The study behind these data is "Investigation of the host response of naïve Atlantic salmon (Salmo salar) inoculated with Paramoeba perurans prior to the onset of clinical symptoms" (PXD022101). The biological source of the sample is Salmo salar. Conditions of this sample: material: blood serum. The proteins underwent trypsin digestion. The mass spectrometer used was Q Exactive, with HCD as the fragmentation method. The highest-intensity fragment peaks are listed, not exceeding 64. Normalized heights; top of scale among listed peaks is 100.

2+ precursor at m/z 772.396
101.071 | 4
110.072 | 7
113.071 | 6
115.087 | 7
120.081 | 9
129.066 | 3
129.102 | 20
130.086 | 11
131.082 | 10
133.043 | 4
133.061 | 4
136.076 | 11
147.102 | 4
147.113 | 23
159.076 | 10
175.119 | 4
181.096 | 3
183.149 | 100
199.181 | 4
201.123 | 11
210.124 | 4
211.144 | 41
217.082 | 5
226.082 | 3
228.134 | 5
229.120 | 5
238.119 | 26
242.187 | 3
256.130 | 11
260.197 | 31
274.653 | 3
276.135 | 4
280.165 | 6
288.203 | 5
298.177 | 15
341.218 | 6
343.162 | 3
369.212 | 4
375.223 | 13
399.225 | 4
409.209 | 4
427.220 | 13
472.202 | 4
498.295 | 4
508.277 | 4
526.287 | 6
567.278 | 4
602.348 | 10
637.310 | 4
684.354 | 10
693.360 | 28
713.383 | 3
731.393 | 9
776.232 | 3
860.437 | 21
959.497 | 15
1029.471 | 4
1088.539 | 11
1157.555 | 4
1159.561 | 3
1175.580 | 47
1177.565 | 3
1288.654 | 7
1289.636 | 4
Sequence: GTPLSEVEENLDLK
Conf.: almost certain
Alternative assignments: n/a
Mods: none
Chemical formula: C66H110N16O26
Bond coverage: 11 of 13
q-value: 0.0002
Source protein: Antithrombin-III (LOC106613587, A0A1S3T4H3)
Residues: 309-322
Neutral mass: 1542.777 Da
Annotation:
mz,ion
129.102,y1-H2O
130.086,y1-NH3
131.082,a2
147.113,y1
159.076,b2
183.149,internal PL-CO
201.123,internal LS
211.144,internal PL
217.082,internal SE
228.134,a3
229.120,internal EV
238.119,b3-H2O
242.187,y2-H2O
256.130,b3
260.197,y2
280.165,internal PLS-H2O
298.177,internal PLS
341.218,a4
343.162,internal NLD
369.212,b4
375.223,y3
399.225,internal TPLS
427.220,internal PLSE
472.202,internal VEEN
526.287,internal PLSEV
567.278,b6-H2O
602.348,y5
684.354,b7
693.360,y12(2+)
713.383,y6-H2O
731.393,y6
860.437,y7
959.497,y8
1088.539,y9
1157.555,y10-H2O
1175.580,y10
1288.654,y11